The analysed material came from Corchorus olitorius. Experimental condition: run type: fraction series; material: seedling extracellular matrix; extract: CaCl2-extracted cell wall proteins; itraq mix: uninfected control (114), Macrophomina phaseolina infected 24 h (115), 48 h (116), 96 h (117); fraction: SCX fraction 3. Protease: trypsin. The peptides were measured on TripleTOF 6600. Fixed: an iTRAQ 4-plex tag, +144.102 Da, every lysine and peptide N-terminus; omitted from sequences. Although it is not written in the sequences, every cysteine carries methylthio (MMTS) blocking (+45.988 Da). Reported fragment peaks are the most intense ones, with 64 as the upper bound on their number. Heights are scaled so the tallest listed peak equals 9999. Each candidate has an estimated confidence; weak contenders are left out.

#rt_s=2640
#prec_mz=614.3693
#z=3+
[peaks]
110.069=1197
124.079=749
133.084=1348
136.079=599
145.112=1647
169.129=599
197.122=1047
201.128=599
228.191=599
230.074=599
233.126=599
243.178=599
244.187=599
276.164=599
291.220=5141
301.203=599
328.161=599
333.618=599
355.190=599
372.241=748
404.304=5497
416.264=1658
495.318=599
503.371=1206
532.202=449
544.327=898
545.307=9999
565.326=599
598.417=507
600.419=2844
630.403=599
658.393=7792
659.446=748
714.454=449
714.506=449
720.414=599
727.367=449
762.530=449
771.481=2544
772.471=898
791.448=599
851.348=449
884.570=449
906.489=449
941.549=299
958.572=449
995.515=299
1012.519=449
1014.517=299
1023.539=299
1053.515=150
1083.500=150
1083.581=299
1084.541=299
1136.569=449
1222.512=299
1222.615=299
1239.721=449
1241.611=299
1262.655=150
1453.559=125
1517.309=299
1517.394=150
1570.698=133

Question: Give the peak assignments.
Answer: 291.220 = y1, 404.304 = y2, 503.371 = y3, 600.419 = y4, 714.454 = y5, 416.264 = b3, 545.307 = b4, 658.393 = b5, 771.481 = b6, 884.570 = b7, 145.112 = whole tag

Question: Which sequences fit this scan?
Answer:
- VTAELLLGADNPVIK | very high

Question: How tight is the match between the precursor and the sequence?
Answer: The theoretical value, m/z 614.3711, yields a relative error of -2.9 ppm.